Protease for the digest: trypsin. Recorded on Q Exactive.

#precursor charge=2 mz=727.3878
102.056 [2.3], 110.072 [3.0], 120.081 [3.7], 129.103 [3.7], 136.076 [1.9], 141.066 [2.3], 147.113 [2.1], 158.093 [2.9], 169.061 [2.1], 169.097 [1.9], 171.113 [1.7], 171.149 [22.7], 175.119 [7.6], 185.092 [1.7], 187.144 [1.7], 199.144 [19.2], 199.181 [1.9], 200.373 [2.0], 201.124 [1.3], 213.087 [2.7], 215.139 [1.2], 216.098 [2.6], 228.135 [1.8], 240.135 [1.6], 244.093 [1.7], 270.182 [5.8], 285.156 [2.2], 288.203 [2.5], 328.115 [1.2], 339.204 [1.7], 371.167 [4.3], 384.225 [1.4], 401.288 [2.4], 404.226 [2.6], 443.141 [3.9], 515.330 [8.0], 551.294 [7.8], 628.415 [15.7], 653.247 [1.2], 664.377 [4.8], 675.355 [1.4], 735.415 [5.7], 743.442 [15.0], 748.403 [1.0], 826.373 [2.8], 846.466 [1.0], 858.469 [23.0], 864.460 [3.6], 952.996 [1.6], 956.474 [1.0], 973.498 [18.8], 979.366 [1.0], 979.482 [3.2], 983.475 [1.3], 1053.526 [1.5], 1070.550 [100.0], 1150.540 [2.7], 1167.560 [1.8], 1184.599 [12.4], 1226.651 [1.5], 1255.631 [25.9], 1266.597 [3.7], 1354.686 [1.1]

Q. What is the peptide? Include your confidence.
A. VVANPDDDINLLR, 0.99

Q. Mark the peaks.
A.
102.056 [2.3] [n/a], 110.072 [3.0] [n/a], 120.081 [3.7] [n/a], 129.103 [3.7] [n/a], 136.076 [1.9] [n/a], 141.066 [2.3] [n/a], 147.113 [2.1] [n/a], 158.093 [2.9] [y1-NH3], 169.061 [2.1] [n/a], 169.097 [1.9] [n/a], 171.113 [1.7] [int VA], 171.149 [22.7] [a2], 175.119 [7.6] [y1], 185.092 [1.7] [int PD-CO], 187.144 [1.7] [n/a], 199.144 [19.2] [b2], 199.181 [1.9] [n/a], 200.373 [2.0] [n/a], 201.124 [1.3] [n/a], 213.087 [2.7] [int PD], 215.139 [1.2] [n/a], 216.098 [2.6] [n/a], 228.135 [1.8] [int IN], 240.135 [1.6] [n/a], 244.093 [1.7] [n/a], 270.182 [5.8] [b3], 285.156 [2.2] [int VAN], 288.203 [2.5] [y2], 328.115 [1.2] [int PDD], 339.204 [1.7] [n/a], 371.167 [4.3] [n/a], 384.225 [1.4] [b4], 401.288 [2.4] [y3], 404.226 [2.6] [n/a], 443.141 [3.9] [int PDDD], 515.330 [8.0] [y4], 551.294 [7.8] [n/a], 628.415 [15.7] [y5], 653.247 [1.2] [n/a], 664.377 [4.8] [n/a], 675.355 [1.4] [n/a], 735.415 [5.7] [n/a], 743.442 [15.0] [y6], 748.403 [1.0] [n/a], 826.373 [2.8] [n/a], 846.466 [1.0] [n/a], 858.469 [23.0] [y7], 864.460 [3.6] [n/a], 952.996 [1.6] [n/a], 956.474 [1.0] [y8-NH3], 973.498 [18.8] [y8], 979.366 [1.0] [n/a], 979.482 [3.2] [n/a], 983.475 [1.3] [n/a], 1053.526 [1.5] [y9-NH3], 1070.550 [100.0] [y9], 1150.540 [2.7] [n/a], 1167.560 [1.8] [y10-NH3], 1184.599 [12.4] [y10], 1226.651 [1.5] [n/a], 1255.631 [25.9] [y11], 1266.597 [3.7] [n/a], 1354.686 [1.1] [n/a]
Further peaks fit a co-eluting peptide: VTNDSVAANEAEDEALFQTR (3+, m/z 727.34): b2 201.124; y3 404.226; y4 551.294; y5 664.377; y6 735.415; y7 864.460; y8 979.482